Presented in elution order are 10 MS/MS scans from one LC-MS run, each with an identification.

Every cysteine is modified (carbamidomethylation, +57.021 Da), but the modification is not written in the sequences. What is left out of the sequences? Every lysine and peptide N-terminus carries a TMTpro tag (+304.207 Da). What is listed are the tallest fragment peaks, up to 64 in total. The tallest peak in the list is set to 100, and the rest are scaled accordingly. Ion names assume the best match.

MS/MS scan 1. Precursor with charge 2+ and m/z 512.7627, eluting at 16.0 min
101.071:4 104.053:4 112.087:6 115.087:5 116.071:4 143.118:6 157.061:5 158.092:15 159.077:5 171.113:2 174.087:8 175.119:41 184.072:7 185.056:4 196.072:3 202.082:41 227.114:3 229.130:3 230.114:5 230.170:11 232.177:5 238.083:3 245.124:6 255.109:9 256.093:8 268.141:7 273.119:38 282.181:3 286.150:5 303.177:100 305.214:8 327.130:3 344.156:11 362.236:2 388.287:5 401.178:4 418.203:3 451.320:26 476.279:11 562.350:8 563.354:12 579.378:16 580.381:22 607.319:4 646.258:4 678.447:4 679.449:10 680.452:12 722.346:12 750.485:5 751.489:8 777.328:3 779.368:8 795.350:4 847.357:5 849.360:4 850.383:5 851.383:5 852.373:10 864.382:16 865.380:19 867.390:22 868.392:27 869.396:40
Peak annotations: 175.119 y1+ +R, 303.177 y3+ +GA, 418.203 y4+ +D, 362.236 b1+ +G, 476.279 b2+ +N, 607.319 b3+ +M, 722.346 b4+ +D, 779.368 b5+ +G, 158.092 y1-NH3+, 229.130 y2-NH3+, 286.150 y3-NH3+, 401.178 y4-NH3+, 646.258 y6-NH3+, 104.053 immonium M, 112.087 immonium R-NH3, 305.214 tag ion
Matches:
1. GNMDGAR (confident, 99%)
Precursor neutral mass: 1023.511 Da

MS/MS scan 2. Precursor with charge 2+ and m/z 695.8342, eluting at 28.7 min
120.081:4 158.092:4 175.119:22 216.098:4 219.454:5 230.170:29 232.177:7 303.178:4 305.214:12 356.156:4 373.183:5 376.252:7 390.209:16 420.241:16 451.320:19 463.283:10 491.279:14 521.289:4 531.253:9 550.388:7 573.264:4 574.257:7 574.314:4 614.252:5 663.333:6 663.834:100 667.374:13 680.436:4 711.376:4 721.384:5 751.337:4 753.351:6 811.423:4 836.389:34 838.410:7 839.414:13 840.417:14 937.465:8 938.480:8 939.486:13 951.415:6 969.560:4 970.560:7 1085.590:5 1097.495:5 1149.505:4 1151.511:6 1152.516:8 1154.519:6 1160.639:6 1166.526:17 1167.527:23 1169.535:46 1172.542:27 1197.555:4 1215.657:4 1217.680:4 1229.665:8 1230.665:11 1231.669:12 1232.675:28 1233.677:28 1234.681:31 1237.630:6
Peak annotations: 175.119 y1+ +R, 303.178 y2+ +Q, 390.209 y3+ +S, 753.351 y6+ +FSE, 376.252 b1+ +A, 491.279 b2+ +D, 158.092 y1-NH3+, 373.183 y3-NH3+, 836.389 y7-CH4SO+, 951.415 y8-CH4SO+, 574.314 b3-CH4SO+, 721.384 b4-CH4SO+, 937.465 b6-CH4SO+, 463.283 a2+, 663.834 precursor-CH4SO++, 120.081 immonium F, 305.214 tag ion
Matches:
1. ADM[+15.9949]FSESQR (probable, 90%)
Precursor neutral mass: 1389.654 Da

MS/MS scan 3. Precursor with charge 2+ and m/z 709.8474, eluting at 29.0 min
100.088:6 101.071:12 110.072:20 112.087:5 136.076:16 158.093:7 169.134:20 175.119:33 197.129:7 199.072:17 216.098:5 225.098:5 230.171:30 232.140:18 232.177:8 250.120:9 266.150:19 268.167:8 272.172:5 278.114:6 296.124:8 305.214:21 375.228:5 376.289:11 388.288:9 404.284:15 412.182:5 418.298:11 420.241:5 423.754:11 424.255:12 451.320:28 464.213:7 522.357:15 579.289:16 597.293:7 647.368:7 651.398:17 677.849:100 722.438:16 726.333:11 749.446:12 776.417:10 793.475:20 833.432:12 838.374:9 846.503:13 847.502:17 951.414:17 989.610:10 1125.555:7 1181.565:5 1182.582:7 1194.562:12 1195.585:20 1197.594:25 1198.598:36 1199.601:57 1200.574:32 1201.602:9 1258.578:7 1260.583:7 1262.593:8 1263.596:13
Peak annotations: 175.119 y1+ +R, 404.284 b1+ +V, 647.368 b4+ +GGE, 776.417 b5+ +E, 833.432 b6+ +G, 158.093 y1-NH3+, 579.289 y5-CH4SO+, 951.414 y9-CH4SO+, 376.289 a1+, 677.849 precursor-CH4SO++, 112.087 immonium R-NH3, 136.076 immonium Y, 305.214 tag ion
Matches:
1. VGGEEGYTM[+15.9949]R (probable, 90%)
Precursor neutral mass: 1417.680 Da

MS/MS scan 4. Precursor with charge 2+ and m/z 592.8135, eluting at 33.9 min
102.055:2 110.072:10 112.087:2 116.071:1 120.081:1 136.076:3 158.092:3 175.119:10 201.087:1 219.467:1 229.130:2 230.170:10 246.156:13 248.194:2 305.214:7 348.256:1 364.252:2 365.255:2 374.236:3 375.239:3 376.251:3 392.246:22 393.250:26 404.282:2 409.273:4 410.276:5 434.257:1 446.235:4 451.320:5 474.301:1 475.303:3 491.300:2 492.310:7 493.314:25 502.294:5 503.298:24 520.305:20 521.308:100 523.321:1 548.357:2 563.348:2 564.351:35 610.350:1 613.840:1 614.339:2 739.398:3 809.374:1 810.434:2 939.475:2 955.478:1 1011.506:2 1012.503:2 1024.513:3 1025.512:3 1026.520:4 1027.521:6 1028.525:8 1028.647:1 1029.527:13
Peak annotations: 175.119 y1+ +R, 246.156 y2+ +A, 446.235 y4+ +AE, 809.374 y7+ +FSE, 376.251 b1+ +A, 523.321 b2+ +F, 610.350 b3+ +S, 739.398 b4+ +E, 810.434 b5+ +A, 939.475 b6+ +E, 158.092 y1-NH3+, 229.130 y2-NH3+, 348.256 a1+, 102.055 immonium E, 112.087 immonium R-NH3, 120.081 immonium F, 305.214 tag ion
Matches:
1. AFSEAEAR (probable, 90%)
Precursor neutral mass: 1183.612 Da

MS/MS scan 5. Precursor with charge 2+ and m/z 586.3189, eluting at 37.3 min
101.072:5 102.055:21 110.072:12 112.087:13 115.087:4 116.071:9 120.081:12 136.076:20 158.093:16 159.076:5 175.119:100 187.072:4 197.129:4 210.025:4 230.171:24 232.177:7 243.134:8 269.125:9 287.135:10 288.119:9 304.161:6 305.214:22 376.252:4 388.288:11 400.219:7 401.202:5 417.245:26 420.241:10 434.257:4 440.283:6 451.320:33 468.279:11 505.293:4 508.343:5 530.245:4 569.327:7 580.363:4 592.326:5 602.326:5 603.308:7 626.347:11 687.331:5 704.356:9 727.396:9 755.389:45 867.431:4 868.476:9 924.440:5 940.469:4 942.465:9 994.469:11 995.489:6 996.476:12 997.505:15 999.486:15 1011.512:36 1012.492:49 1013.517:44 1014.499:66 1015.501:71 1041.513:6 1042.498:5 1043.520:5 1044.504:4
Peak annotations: 175.119 y1+ +R, 304.161 y2+ +E, 417.245 y3+ +L, 603.308 y5+ +GE, 704.356 y6+ +T, 468.279 b1+ +Y, 569.327 b2+ +T, 626.347 b3+ +G, 755.389 b4+ +E, 868.476 b5+ +L, 997.505 b6+ +E, 158.093 y1-NH3+, 287.135 y2-NH3+, 400.219 y3-NH3+, 687.331 y6-NH3+, 440.283 a1+, 727.396 a4+, 288.119 int. TGE, 401.202 int. TGEL, 102.055 immonium E, 112.087 immonium R-NH3, 136.076 immonium Y, 305.214 tag ion
Matches:
1. YTGELER (confident, 99%)
Precursor neutral mass: 1170.623 Da

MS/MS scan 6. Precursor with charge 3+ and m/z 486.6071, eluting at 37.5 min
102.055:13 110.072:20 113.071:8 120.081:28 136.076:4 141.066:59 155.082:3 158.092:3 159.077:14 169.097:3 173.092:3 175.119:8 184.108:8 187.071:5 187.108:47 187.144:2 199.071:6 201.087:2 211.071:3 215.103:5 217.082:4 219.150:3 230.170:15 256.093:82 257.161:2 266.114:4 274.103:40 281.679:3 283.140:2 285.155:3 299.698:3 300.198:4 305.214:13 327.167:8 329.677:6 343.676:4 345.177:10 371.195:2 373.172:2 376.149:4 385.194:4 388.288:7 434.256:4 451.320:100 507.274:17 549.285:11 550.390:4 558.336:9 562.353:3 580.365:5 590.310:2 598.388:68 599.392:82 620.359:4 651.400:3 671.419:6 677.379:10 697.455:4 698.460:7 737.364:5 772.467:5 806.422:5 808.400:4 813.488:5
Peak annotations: 175.119 y1+ +R, 558.336 y5+, 671.419 y6+ +I, 772.467 y7+ +T, 434.256 b1+ +E, 549.285 b2+ +D, 343.676 b3++ +H, 158.092 y1-NH3+, 257.161 y2-NH3+, 385.194 b4-H2O++, 102.055 immonium E, 110.072 immonium H, 305.214 tag ion
Matches:
1. EDHTIGNIVR (probable, 85%)
2. SDLGEAEK selected as M+1 (unlikely, 5%)
The evidence is split between these peptides.
Organism: Arabidopsis thaliana
Precursor neutral mass: 1456.799 Da

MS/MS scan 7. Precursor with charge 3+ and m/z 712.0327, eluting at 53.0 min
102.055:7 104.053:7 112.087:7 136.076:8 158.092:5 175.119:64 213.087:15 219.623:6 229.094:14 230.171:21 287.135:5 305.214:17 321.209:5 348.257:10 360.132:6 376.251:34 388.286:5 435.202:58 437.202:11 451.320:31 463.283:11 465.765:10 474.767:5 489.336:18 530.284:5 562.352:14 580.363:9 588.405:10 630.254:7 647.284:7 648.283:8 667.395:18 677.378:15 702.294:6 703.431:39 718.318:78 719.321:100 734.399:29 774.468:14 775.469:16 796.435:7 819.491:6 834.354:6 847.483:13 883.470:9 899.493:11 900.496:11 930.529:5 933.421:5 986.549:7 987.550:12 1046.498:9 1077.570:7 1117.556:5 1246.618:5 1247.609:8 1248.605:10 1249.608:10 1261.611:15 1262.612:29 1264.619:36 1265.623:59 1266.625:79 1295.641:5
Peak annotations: 451.320 y1+ +K, 580.363 y2+ +E, 463.283 b2+ +SA, 562.352 b3+ +V, 677.378 b4+ +D, 734.399 b5+ +G, 847.483 b6+ +L, 1077.570 b8+ +TE, 930.529 b7-H2O+, 819.491 a6+, 102.055 immonium E, 104.053 immonium M, 305.214 tag ion
Matches:
1. SAVDGLTEM[+15.9949]SENEK (probable, 90%)
Precursor neutral mass: 2133.076 Da
Probable co-eluting peptide: ALVDAPDMER (2+), giving 175.119 y1+, 435.202 y3+, 489.336 b2+, 588.405 b3+, 647.284 y5+, 703.431 b4+, 718.318 y6+, 774.468 b5+, 986.549 b7+

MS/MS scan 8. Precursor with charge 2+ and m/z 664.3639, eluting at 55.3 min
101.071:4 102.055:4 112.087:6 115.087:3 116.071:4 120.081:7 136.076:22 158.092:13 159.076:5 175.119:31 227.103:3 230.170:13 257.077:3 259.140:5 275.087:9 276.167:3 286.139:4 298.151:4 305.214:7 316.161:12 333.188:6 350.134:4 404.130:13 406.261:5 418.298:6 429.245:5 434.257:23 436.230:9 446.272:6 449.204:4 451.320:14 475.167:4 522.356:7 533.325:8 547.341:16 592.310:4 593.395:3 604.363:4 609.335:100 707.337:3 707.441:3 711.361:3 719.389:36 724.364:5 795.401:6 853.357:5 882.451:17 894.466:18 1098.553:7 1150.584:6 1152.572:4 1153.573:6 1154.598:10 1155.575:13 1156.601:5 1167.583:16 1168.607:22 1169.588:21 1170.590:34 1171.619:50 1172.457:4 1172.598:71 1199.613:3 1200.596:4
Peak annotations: 175.119 y1+ +R, 276.167 y2+ +T, 333.188 y3+ +G, 446.272 y4+ +L, 609.335 y5+ +Y, 724.364 y6+ +D, 795.401 y7+ +A, 894.466 y8+ +V, 434.257 b1+ +E, 533.325 b2+ +V, 604.363 b3+ +A, 719.389 b4+ +D, 882.451 b5+ +Y, 158.092 y1-NH3+, 259.140 y2-NH3+, 316.161 y3-NH3+, 429.245 y4-NH3+, 592.310 y5-NH3+, 707.337 y6-NH3+, 406.261 a1+, 159.076 int. GT, 286.139 int. VAD, 350.134 int. ADY, 449.204 int. VADY, 102.055 immonium E, 112.087 immonium R-NH3, 136.076 immonium Y, 305.214 tag ion
Matches:
1. EVADYLGTR (confident, 99%)
Precursor neutral mass: 1326.713 Da

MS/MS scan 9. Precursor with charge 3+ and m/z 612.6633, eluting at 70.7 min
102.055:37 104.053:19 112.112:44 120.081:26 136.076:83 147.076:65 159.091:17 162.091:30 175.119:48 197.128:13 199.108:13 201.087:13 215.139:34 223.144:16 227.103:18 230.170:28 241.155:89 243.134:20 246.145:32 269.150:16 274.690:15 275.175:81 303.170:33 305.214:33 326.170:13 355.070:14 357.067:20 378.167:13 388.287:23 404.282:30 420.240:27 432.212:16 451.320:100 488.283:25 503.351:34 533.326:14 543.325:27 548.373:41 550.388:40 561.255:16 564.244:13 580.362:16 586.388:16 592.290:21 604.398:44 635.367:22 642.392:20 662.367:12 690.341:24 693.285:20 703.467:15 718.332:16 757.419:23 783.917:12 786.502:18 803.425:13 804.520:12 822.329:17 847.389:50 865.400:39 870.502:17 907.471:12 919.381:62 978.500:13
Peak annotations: 175.119 y1+ +R, 564.244 y4+ +EME, 693.285 y5+ +E, 822.329 y6+ +E, 919.381 y7+ +P, 404.282 b1+ +V, 503.351 b2+ +V, 604.398 b3+ +T, 703.467 b4+ +V, 804.520 b5+ +T, 586.388 b3-H2O+, 786.502 b5-H2O+, 102.055 immonium E, 104.053 immonium M, 305.214 tag ion
Matches:
1. VVTVTLPEEEMER (confident, 99%)
Precursor neutral mass: 1834.968 Da

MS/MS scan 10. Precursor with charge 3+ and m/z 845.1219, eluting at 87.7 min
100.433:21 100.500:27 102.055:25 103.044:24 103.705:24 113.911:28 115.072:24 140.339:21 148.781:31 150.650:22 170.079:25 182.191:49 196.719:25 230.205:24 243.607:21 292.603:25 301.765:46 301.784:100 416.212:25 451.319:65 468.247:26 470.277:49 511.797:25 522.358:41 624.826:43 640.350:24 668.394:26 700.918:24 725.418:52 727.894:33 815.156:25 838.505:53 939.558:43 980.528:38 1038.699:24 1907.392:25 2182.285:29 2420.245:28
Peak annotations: 451.319 y1+ +K, 522.358 y2+ +A, 980.528 y6+, 668.394 b3+ +SIY, 725.418 b4+ +G, 838.505 b5+ +L, 939.558 b6+ +T, 102.055 immonium E
Matches:
1. SIYGLTTDEAVVAEEEAK (probable, 90%)
Precursor neutral mass: 2532.344 Da

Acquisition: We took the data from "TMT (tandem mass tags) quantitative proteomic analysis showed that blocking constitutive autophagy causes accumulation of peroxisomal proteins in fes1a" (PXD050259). organism=Arabidopsis thaliana. Sample details: material: seedlings; medium: MS solid medium. Digestion protease: trypsin. The instrument was Q Exactive HF, and the fragmentation method was HCD.